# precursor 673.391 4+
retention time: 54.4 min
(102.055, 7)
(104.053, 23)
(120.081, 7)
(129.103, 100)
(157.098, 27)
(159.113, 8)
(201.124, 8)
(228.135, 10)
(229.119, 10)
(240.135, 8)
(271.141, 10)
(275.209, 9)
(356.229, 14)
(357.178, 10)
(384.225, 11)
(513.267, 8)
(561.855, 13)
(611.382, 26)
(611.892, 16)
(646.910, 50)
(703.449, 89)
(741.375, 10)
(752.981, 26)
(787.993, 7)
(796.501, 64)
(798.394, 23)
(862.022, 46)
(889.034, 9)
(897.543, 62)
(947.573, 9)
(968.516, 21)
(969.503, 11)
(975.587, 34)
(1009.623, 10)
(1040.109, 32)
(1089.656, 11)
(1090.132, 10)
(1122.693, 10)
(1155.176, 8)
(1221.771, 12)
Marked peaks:
  129.10 a2
  703.45 y12^2
  796.50 y14^2
  897.54 y16^2
  646.91 y11^2
  862.02 y15^2
  975.59 y18^2
  1040.11 y19^2
  157.10 b2
  752.98 y13^2
  611.38 y10^2
  798.39 b9
  104.05 immonium M
  968.52 b11
  356.23 a5
  561.86 y9^2
  1221.77 y10
  384.23 b5
  1089.66 y20^2
  228.14 int LN
  357.18 int GGIE
  1122.69 y9
  741.38 b8
  1009.62 y8
  229.12 int EV
  271.14 b4
  275.21 y2
  889.03 y16-NH3^2
  513.27 b6
  201.12 int EV-CO
  787.99 y14-NH3^2
  102.06 immonium E
Candidate: GVGGIEVEGVAMSVIAVLNHIEKLKK
Match confidence: 99%
Modified residues: none; Theoretical neutral mass: 2689.5201 Da; Explained intensity: 91%; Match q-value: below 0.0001; Measured neutral mass: 2689.535 Da

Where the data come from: The study's record names Nitratidesulfovibrio vulgaris str. Hildenborough and Methanococcus maripaludis S2. Sample details: treatment: monoculture; material: whole cells; medium: CCMA medium, anaerobic, 37 °C; time: stationary phase. Proteins were digested with trypsin. Mass spectrometer: Orbitrap Exploris 480. Fragmentation method: HCD.